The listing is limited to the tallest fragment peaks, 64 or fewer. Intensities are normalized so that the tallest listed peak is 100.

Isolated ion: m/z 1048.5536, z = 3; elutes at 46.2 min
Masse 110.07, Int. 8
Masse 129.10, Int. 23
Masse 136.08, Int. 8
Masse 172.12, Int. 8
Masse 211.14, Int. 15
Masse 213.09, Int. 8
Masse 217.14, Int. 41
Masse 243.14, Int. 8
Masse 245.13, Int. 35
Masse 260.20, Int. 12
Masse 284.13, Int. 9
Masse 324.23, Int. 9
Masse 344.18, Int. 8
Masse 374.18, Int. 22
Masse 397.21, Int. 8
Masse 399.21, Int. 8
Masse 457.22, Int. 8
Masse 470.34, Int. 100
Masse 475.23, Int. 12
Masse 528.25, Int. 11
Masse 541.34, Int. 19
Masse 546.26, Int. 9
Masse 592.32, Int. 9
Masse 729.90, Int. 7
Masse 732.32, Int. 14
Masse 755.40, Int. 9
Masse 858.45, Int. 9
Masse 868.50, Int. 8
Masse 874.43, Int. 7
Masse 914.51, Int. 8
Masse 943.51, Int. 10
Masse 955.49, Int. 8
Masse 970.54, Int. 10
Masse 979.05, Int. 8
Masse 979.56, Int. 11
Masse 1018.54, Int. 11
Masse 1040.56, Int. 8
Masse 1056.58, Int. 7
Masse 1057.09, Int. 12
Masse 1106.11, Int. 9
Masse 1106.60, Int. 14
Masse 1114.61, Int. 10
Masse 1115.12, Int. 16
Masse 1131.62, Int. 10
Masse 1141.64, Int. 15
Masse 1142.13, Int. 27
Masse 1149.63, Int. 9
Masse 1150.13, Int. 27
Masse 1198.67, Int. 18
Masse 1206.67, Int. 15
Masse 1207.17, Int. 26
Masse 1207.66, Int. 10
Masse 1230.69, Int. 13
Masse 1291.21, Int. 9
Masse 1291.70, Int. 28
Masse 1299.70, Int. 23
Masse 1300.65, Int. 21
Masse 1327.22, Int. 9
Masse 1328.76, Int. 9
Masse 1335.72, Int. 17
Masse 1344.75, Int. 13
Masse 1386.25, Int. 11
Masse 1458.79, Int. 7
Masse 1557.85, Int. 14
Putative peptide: MLETAGEIADGVLINASN[+0.9840]P[+15.9949]KDFEAAVPLIK, strong
Chemical formula: C139H227N33O47S
Matched intensity: 58%
Protein: 5,10-methylenetetrahydromethanopterin reductase (mer, Q6M159)
Organism: Methanococcus maripaludis
Stretches of unproven order: M1-L2, G6-E7, G11-V12, I14-S17, N18-P19, K20-V26, P27-L28, I29-K30
Interpreted peaks:
129.10 → y1-H2O
211.14 → internal PL
217.14 → a2
243.14 → internal LE
245.13 → b2
260.20 → y2
324.23 → internal PLI
344.18 → internal LET
374.18 → b3
457.22 → b4-H2O
470.34 → y4
475.23 → b4
528.25 → b5-H2O
546.26 → b5
729.90 → y13²⁺
732.32 → b7
970.54 → y9-NH3
979.05 → y18²⁺
979.56 → y18²⁺ 13C
1057.09 → y20²⁺
1114.61 → y21²⁺
1115.12 → y21²⁺ 13C
1150.13 → y22²⁺
1206.67 → y23²⁺
1207.17 → y23²⁺ 13C
1230.69 → y11
1299.70 → y25²⁺
1300.65 → b13
1458.79 → y13

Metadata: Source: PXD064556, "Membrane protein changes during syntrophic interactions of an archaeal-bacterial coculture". The study's record names Nitratidesulfovibrio vulgaris str. Hildenborough and Methanococcus maripaludis S2. Conditions of this sample: treatment: monoculture; material: whole cells; medium: CCMA medium, anaerobic, 37 °C; time: stationary phase. The protease here was trypsin. How were the spectra acquired? On Orbitrap Exploris 480, using HCD.